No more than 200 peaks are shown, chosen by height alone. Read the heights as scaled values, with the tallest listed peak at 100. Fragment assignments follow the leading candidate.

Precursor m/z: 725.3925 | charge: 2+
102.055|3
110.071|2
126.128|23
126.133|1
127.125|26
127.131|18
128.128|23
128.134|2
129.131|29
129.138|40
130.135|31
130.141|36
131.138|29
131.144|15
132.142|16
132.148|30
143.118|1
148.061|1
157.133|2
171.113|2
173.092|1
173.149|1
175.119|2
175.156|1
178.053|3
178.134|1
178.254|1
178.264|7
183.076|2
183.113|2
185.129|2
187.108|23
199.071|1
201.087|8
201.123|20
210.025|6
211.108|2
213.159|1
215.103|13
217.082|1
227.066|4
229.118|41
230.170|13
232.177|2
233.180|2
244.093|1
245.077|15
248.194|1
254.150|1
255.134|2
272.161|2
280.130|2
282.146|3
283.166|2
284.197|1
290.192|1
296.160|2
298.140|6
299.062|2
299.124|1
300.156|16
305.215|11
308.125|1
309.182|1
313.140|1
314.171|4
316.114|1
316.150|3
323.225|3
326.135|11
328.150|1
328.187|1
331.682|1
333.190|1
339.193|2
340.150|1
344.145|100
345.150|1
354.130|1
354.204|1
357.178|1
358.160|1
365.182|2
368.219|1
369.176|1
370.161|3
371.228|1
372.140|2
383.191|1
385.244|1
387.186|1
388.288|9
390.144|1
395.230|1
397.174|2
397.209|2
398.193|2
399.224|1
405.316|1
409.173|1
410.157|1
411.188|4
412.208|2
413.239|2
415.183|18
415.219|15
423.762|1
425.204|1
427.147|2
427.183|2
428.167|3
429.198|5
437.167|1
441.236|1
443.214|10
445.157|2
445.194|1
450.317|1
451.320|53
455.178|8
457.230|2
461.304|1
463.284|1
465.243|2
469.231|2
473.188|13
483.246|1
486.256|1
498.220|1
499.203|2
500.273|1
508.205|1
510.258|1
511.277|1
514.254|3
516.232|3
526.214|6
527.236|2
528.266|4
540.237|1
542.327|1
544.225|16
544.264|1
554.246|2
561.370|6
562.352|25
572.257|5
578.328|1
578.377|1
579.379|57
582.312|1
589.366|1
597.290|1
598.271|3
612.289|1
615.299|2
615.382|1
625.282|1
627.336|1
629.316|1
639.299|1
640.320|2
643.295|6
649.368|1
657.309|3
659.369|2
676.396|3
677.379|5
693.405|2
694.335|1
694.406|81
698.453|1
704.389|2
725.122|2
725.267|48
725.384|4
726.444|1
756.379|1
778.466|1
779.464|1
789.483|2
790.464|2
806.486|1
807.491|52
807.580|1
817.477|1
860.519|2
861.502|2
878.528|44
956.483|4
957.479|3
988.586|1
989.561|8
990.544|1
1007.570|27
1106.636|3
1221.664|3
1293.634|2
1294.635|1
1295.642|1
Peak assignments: 451.320: y1 +K[+304.2071] | 579.379: y2 +Q | 694.406: y3 +D | 807.491: y4 +L | 878.528: y5 +A | 1007.570: y6 +E | 1106.636: y7 +V | 1221.664: y8 +D | 229.118: b2 +VE | 344.145: b3 +D | 443.214: b4 +V | 572.257: b5 +E | 643.295: b6 +A | 756.379: b7 +L | 561.370: y2-H2O | 562.352: y2-NH3 | 676.396: y3-H2O | 677.379: y3-NH3 | 789.483: y4-H2O | 790.464: y4-NH3 | 860.519: y5-H2O | 861.502: y5-NH3 | 989.561: y6-H2O | 990.544: y6-NH3 | 211.108: b2-H2O | 326.135: b3-H2O | 425.204: b4-H2O | 554.246: b5-H2O | 625.282: b6-H2O | 201.123: a2 | 316.150: a3 | 415.219: a4 | 544.264: a5 | 615.299: a6 | 157.133: int. AL-CO | 173.092: int. EA-CO | 183.076: int. EA-H2O | 185.129: int. AL | 187.108: int. DV-CO | 201.087: int. EA | 215.103: int. DV | 217.082: int. ED-CO | 227.066: int. ED-H2O | 244.093: int. DQ | 245.077: int. ED | 282.146: int. VEA-H2O | 296.160: int. EAL-H2O | 300.156: int. VEA | 314.171: int. EAL | 357.178: int. LDQ | 413.239: int. VEAL | 415.183: int. DVEA | 429.198: int. EALD | 473.188: int. EDVE | 102.055: imm(E) | 305.215: tag ion | 126.128: reporter | 126.133: reporter | 127.125: reporter | 127.131: reporter | 128.128: reporter | 128.134: reporter | 129.131: reporter | 129.138: reporter | 130.135: reporter | 130.141: reporter | 131.138: reporter | 131.144: reporter | 132.142: reporter | 132.148: reporter | 345.150: b3 M+1
Possible identities: {"VEDVEALDQK[+304.2071]": 0.99}
Modifications: a TMTpro tag on K10
Molecular formula: C56[13C]7H105N13[15N]2O23
Calculated mass: 1448.7683 Da
Error: +1.5 ppm
Cleavages seen: 8 of 9
Protein match: Glycogen phosphorylase, brain form (Pygb, Q8CI94)
Species: Mus musculus
Observed mass: 1448.770 Da

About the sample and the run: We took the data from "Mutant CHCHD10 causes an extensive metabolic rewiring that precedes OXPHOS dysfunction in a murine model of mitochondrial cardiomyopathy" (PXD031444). Organism(s): Mus musculus. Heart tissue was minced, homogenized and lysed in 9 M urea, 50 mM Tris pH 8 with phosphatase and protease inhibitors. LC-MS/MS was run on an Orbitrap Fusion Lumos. The sample: material: heart. Protein digestion was performed with trypsin. Note that the data were acquired on Orbitrap Fusion Lumos with HCD fragmentation.